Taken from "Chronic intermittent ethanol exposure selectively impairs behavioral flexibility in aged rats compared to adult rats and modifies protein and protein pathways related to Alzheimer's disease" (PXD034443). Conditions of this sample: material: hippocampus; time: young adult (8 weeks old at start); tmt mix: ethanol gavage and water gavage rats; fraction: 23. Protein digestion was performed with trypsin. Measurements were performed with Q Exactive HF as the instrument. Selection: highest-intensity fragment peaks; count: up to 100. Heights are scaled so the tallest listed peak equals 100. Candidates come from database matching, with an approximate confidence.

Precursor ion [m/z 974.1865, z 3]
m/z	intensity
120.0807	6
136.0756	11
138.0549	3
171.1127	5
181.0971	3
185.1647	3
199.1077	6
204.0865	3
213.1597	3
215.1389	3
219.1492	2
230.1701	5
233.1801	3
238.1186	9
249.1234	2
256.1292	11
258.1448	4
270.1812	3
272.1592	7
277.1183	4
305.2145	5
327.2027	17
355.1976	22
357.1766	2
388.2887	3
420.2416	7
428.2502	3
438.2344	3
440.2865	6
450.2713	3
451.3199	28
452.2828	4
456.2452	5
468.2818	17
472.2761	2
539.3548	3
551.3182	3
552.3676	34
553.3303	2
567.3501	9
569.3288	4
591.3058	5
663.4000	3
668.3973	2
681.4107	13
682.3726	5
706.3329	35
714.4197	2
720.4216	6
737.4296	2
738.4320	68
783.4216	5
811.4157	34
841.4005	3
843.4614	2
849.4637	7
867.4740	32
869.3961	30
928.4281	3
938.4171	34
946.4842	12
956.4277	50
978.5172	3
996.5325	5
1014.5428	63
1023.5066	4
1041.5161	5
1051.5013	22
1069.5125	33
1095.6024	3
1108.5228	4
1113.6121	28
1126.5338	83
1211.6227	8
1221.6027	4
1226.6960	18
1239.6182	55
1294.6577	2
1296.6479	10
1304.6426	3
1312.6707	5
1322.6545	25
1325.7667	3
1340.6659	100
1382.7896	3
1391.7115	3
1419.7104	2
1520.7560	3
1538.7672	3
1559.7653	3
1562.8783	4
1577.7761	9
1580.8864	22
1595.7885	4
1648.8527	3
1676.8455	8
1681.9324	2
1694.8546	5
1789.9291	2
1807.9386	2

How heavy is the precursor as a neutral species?
Using (m/z − 1.00728) × 3, the mass is 2919.538 Da.

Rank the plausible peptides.
(+304.21)-DGNDYSLGLTPTGVLVFEGETK(+304.21) (confident, 99%)

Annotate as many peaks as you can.
451.3199 is y1+, 552.3676 is y2+, 681.4107 is y3+, 738.4320 is y4+, 867.4740 is y5+, 1014.5428 is y6+, 1113.6121 is y7+, 1226.6960 is y8+, 1325.7667 is y9+, 1382.7896 is y10+, 1580.8864 is y12+, 1681.9324 is y13+, 420.2416 is b1+, 591.3058 is b3+, 706.3329 is b4+, 869.3961 is b5+, 956.4277 is b6+, 1069.5125 is b7+, 1126.5338 is b8+, 1239.6182 is b9+, 1340.6659 is b10+, 1538.7672 is b12+, 1595.7885 is b13+, 1694.8546 is b14+, 1807.9386 is b15+, 663.4000 is y3-H2O+, 720.4216 is y4-H2O+, 849.4637 is y5-H2O+, 996.5325 is y6-H2O+, 1095.6024 is y7-H2O+, 1562.8783 is y12-H2O+, 938.4171 is b6-H2O+, 1051.5013 is b7-H2O+, 1108.5228 is b8-H2O+, 1221.6027 is b9-H2O+, 1322.6545 is b10-H2O+, 1419.7104 is b11-H2O+, 1520.7560 is b12-H2O+, 1577.7761 is b13-H2O+, 1676.8455 is b14-H2O+, 1789.9291 is b15-H2O+, 841.4005 is a5+, 928.4281 is a6+, 1041.5161 is a7+, 1211.6227 is a9+, 1312.6707 is a10+, 171.1127 is LG internal, 181.0971 is TP-H2O internal, 185.1647 is VL-CO internal, 199.1077 is TP internal, 213.1597 is VL internal, 215.1389 is LT internal, 238.1186 is PTG-H2O internal, 249.1234 is FE-CO internal, 256.1292 is PTG internal, 258.1448 is SLG internal, 270.1812 is GVL internal, 272.1592 is GLT internal, 277.1183 is FE internal, 355.1976 is PTGV internal, 357.1766 is TPTG internal, 468.2818 is PTGVL internal, 567.3501 is PTGVLV internal, 120.0807 is imm. F, 136.0756 is imm. Y, 305.2145 is whole tag

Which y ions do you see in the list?
y1, y2, y3, y4, y5, y6, y7, y8, y9, y10, y12 and y13.

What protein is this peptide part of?
Band 4.1-like protein 5 (Epb41l5, Q5FVG2), residues 241 to 262 (other genes whose proteins hold it: 1).

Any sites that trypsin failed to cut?
Zero missed sites.

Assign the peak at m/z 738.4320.
What appears at m/z 738.4320 is y4+, namely the last 4 residues (GETK), charge 1+.